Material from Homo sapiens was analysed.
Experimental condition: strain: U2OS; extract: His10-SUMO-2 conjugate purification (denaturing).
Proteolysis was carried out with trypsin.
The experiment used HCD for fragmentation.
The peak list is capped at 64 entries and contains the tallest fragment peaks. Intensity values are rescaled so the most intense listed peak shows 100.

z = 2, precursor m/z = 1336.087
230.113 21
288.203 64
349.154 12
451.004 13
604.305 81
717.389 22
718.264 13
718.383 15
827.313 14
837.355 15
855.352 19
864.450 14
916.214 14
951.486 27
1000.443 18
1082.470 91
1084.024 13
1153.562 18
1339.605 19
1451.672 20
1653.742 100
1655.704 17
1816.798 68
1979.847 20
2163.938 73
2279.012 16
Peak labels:
  288.203 y2 +LR
  604.305 y6
  717.389 y7 +L
  864.450 y8 +F
  951.486 y9 +S
  1153.562 y11 +SD
  1451.672 y14 +NPS
  1653.742 y16 +SD
  1816.798 y17 +Y
  1979.847 y18 +Y
  2163.938 y20 +PS
  1082.470 y20²⁺
  230.113 b3 +SAA
  837.355 b8-NH3
Top hit: SAAYNPSYYSDNPSSDSFLGSGDLR picked at isotope +1 (prob. 0.85) / SAAYN[Deamidated]PSYYSDNPSSDSFLGSGDLR (prob. 0.05)
Deamidation and a 13C precursor both add about 1 Da.
Elemental formula: C115H164N30O44
Theoretical neutral mass: 2669.1518 Da
Bonds covered: 12 of 24
Organism: Homo sapiens
Measured neutral mass: 2670.159 Da (M+1 peak)